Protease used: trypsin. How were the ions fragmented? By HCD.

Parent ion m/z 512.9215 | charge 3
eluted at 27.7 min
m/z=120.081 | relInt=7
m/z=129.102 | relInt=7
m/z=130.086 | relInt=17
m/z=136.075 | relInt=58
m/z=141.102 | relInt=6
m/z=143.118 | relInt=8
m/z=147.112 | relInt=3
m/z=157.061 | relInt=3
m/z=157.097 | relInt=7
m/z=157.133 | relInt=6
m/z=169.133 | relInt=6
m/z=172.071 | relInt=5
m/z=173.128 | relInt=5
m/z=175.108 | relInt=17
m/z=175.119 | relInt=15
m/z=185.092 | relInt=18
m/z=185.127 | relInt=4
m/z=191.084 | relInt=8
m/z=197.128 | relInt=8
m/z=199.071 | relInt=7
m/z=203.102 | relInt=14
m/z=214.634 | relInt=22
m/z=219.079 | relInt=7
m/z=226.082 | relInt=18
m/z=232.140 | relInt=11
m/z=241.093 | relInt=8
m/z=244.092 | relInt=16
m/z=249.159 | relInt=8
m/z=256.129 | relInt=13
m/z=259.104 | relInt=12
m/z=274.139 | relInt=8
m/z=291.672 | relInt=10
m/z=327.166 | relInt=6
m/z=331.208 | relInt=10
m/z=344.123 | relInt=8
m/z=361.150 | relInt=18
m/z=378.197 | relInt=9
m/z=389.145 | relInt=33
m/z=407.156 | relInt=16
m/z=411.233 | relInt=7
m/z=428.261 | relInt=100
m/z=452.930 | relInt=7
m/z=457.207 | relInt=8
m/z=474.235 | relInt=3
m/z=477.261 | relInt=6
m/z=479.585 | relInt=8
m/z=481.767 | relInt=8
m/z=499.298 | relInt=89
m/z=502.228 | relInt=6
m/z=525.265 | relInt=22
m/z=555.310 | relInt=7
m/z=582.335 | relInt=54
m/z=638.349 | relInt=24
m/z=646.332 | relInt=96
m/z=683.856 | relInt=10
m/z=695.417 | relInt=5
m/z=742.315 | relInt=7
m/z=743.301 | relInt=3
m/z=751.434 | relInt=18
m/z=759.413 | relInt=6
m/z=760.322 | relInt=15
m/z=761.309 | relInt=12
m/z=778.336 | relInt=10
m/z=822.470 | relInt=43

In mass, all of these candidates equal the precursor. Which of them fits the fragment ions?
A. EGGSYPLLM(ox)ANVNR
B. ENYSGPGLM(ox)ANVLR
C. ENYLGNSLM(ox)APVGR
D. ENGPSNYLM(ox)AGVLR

Choose C, ENYLGNSLM(ox)APVGR. b and y ion matches: 2 for A, 3 for B, 11 for C and 2 for D.

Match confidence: 0.99
Labelled peaks: y(1) 175.119, y(2) 232.140, y(3) 331.208, y(4) 428.261, y(4) 2+ 214.634, y(5) 499.298, y(6) 646.332, y(7) 759.413, b(2) 244.092, b(3) 407.156, b(7) 778.336, y(4)-NH3 411.233, y(6)-CH4SO 582.335, y(7)-CH4SO 695.417, b(2)-H2O 226.082, b(3)-H2O 389.145, b(4)-H2O 502.228, b(7)-H2O 760.322, b(7)-NH3 761.309, int. VG-CO 129.102, int. VG 157.097, int. PV-CO 169.133, int. GN 172.071, int. M(ox)A-CO 191.084, int. PV 197.128, int. M(ox)A 219.079, int. GNS-H2O 241.093, int. GNS 259.104, Imm-Y 136.075
Likely interfering peptide: TTALIFSSGK, charge 2, m/z 512.79; its peaks: y(1) 147.112, b(2) 203.102, b(3) 274.139, y(4) 378.197, y(5) 525.265, y(6) 638.349, y(7) 751.434, y(8) 822.470